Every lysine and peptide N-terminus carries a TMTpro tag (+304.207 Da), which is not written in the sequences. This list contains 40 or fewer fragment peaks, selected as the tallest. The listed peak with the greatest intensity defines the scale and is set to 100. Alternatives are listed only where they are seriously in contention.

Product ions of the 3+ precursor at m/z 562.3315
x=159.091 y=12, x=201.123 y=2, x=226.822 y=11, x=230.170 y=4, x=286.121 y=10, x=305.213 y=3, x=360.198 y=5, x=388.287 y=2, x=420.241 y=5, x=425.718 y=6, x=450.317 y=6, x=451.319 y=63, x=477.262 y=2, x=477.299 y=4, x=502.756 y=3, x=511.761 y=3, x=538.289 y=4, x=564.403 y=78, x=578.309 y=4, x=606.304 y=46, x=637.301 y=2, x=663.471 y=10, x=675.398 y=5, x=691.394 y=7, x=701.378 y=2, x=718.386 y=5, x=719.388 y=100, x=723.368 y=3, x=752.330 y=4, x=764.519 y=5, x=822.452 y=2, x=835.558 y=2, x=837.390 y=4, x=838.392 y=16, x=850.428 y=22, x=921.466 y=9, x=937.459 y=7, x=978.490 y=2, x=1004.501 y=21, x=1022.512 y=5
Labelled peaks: y1 = 451.319 | y2 = 564.403 | y3 = 663.471 | y4 = 764.519 | y5 = 835.558 | b1 = 420.241 | b2 = 477.262 | b3 = 606.304 | b4 = 719.388 | b5 = 850.428 | b6 = 921.466 | b7 = 1022.512 | b4-H2O = 701.378 | b7-H2O = 1004.501 | a3 = 578.309 | a4 = 691.394 | int(TV) = 201.123 | whole tag = 305.213
Potential peptides:
#1 DGELMATVLK, probability 99%
Theoretical neutral mass: 1683.9726 Da
Bonds covered: 9 of 9
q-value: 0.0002
From protein: Putative lipoprotein (Bd0020, Q6MRQ4)
Position in protein: 74-83
Species: Bdellovibrio bacteriovorus
Precursor neutral mass: 1683.973 Da

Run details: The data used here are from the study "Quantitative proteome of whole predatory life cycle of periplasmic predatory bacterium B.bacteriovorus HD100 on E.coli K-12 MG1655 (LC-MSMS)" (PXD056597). The sample under study is from Bdellovibrio bacteriovorus HD100. The sample: strain: HD100 and K-12 MG1655; material: cell pellet; genotype: wild type; medium: Ca/HEPES buffer. Digested with trypsin. The spectra were recorded on Orbitrap Fusion Lumos.